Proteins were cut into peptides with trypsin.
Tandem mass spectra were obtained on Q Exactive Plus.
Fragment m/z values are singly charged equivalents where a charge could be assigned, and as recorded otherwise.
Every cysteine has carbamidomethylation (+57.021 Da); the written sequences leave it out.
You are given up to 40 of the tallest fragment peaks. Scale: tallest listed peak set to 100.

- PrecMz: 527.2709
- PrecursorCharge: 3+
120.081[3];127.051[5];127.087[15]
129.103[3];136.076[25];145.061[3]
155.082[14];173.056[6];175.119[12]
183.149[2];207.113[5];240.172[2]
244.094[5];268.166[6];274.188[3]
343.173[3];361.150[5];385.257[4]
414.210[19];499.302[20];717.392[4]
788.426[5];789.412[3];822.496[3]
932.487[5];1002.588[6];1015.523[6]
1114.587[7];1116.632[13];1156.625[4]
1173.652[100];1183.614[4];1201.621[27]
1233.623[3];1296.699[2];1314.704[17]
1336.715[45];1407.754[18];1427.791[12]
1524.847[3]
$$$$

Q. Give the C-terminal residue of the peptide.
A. Arginine [R].

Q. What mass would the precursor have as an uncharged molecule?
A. In daltons, 1578.791, from (m/z − 1.00728) × 3.

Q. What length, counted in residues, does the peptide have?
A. 14 residues.

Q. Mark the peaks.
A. 136.076 (immonium Y), 145.061 (a2), 173.056 (b2), 175.119 (y1), 244.094 (b3), 385.257 (y3), 822.496 (y7-17), 1002.588 (y8), 1116.632 (y9), 1156.625 (y10-17), 1173.652 (y10), 1336.715 (y11), 1407.754 (y12)

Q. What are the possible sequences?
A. GDAYGNYNALRPLR
Reliability: 99%

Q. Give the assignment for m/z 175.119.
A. What appears at m/z 175.119 is y1, namely the last residue (R), charge 1+.